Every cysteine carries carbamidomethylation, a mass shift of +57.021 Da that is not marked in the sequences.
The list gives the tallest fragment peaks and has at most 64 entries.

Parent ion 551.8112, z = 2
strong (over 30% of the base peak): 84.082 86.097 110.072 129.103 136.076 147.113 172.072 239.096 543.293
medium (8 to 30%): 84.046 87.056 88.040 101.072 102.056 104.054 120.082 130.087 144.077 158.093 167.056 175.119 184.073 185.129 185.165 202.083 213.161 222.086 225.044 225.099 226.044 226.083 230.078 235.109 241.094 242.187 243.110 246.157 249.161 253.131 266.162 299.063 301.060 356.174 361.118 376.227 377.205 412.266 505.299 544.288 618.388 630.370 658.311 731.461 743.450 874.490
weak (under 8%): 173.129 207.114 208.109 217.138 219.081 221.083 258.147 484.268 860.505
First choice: NGAEILKTEK
Certainty: 99%
Formula: C47H83N13O17; Calculated monoisotopic mass: 1101.6030 Da; Precursor mass error: +4.4 ppm; Share of listed intensity explained: 44%; Bond coverage: 6 of 9; Observed mass: 1101.608 Da; Order not shown by the fragments: N1-G2, E4-I5, T8-E9
Interpreted peaks:
y1 +K: 147.11
y3 +TE: 377.21
y4 +K: 505.30
y5 +L: 618.39
y7 +EI: 860.51
b2 +NG: 172.07
b3 +A: 243.11
y1-H2O: 129.10
y1-NH3: 130.09
y2-H2O: 258.15
b3-H2O: 225.10
b3-NH3: 226.08
a1: 87.06
a2: 144.08
precursor-NH3++: 543.29
imm. E-H2O: 84.05
imm. K-NH3: 84.08
imm. L/I: 86.10
imm. E: 102.06

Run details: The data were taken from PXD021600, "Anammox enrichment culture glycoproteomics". Species listed for the study: Candidatus Kuenenia stuttgartensis and Candidatus Brocadia sapporoensis. Conditions of this sample: material: enrichment culture biomass. The protease here was trypsin. The instrument in this experiment was Q Exactive; ions were fragmented by HCD.